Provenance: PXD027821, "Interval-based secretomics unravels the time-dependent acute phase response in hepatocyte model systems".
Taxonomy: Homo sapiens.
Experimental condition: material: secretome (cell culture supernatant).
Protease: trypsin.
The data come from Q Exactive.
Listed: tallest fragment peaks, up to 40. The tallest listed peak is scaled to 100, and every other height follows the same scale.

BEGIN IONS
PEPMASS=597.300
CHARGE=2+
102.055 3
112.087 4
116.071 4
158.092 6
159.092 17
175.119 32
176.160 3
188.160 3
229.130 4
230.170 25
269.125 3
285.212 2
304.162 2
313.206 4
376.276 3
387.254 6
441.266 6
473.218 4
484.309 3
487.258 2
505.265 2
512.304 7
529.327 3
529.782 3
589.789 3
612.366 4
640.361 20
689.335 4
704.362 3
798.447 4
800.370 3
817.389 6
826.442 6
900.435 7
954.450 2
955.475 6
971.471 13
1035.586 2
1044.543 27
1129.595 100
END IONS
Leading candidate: (tmt)-M(ox)QAQWER (99%)
PTMs: a TMT 6/10/11-plex tag on the N-terminus and oxidation on M1 | Formula: C48[13C]4H81N14[15N]O15S | Share of listed intensity explained: 42% | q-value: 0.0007 | Organism: Homo sapiens
Explained peaks: imm(E) at 102.055 | imm(R-NH3) at 112.087 | y1-NH3 at 158.092 | imm(W) at 159.092 | y1 at 175.119 | cleaved tag at 230.170 | y2 at 304.162 | b2-CH4SO at 441.266 | y3-NH3 at 473.218 | b2-H2O at 487.258 | b2 at 505.265 | b3-CH4SO at 512.304 | b4-CH4SO at 640.361 | y5 at 689.335 | b4 at 704.362 | y6-NH3 at 800.370 | y6 at 817.389 | b5-CH4SO at 826.442